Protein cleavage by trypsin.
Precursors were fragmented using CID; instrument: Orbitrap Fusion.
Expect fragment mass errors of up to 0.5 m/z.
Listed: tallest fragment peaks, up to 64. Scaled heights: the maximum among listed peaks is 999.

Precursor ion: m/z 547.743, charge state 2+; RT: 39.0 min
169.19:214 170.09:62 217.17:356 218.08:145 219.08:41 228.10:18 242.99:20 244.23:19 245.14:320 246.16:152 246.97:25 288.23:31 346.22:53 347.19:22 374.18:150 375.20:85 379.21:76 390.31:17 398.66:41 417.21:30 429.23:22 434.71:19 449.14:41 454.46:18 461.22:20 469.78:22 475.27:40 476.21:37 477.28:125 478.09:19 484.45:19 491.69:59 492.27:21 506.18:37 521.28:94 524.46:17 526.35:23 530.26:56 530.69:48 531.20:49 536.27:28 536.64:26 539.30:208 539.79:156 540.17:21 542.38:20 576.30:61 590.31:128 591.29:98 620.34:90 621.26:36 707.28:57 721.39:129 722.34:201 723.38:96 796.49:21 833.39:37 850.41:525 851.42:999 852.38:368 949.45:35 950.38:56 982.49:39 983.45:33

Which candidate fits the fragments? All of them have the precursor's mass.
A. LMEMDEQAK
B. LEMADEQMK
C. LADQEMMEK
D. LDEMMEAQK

A, i.e. LMEMDEQAK. Number of matched b and y ions: 10 for A, 5 for B, 2 for C and 4 for D.

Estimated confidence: 99%
Fragment annotation: 217.17 = a_2 | 245.14 = b_2 | 374.18 = b_3 | 475.27 = y_4 | 477.28 = a_4 | 590.31 = y_5 | 620.34 = b_5 | 621.26 = b_5 isotope | 721.39 = y_6 | 833.39 = y_7-NH3 | 850.41 = y_7